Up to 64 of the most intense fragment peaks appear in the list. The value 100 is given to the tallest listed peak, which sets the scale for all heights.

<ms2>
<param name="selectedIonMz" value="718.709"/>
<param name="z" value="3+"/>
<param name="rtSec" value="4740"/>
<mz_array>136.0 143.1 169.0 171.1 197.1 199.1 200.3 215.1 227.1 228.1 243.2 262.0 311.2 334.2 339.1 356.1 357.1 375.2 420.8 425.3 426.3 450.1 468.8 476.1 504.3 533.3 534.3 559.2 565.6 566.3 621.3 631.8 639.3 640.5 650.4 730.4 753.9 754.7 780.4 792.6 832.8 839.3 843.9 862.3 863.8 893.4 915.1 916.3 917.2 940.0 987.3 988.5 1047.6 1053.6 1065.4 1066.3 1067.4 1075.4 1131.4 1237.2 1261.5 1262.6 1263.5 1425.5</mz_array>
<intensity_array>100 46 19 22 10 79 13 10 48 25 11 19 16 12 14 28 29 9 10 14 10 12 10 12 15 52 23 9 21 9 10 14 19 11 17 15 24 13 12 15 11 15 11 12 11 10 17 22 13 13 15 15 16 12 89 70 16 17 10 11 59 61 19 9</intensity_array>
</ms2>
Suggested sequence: IIEINFYPVPEAEYSNKK
Estimated confidence: 0.99
Molecular formula: C101H152N22O30
Theoretical neutral mass: 2153.1045 Da
Backbone bonds with an ion: 9 of 17
Order not fixed by the main ion series: N5-F6, P8-V9, P10-E11, A12-E13, S15-K18
What each peak is: 476.1 = y4 | 639.3 = y5 | 839.3 = y7 | 1065.4 = y9 | 533.3 = y9^2+ | 1261.5 = y11 | 843.9 = y14^2+ | 227.1 = b2 | 356.1 = b3 | 730.4 = b6 | 893.4 = b7 | 199.1 = a2 | 136.0 = imm(Y) | 1066.3 = y9 isotope

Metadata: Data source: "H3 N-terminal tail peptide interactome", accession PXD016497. The material is from Xenopus laevis. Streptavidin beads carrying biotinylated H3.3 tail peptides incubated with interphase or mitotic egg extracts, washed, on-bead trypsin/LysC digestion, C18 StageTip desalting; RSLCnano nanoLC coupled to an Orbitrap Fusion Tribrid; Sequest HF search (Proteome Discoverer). Protein cleavage by trypsin. Method used for fragmentation: HCD. MS2 resolution: low (0.5 m/z tolerance).